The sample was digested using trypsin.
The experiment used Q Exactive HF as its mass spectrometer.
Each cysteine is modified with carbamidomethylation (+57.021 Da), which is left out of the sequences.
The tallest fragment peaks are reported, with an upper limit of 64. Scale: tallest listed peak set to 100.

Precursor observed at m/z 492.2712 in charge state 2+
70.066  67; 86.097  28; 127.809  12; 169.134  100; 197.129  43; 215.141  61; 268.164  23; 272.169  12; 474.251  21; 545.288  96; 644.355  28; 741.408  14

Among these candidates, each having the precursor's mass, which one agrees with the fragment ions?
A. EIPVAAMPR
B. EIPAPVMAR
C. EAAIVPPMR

It is A, EIPVAAMPR. Counting the matched b and y ions gives 5 for A, 2 for B and 0 for C.

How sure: firm
Annotation: 70.07 -> imm. P, 86.10 -> imm. L/I, 169.13 -> internal PV-28, 197.13 -> internal PV, 215.14 -> a2, 268.16 -> internal PVA, 272.17 -> y2, 474.25 -> y4, 545.29 -> y5, 644.36 -> y6, 741.41 -> y7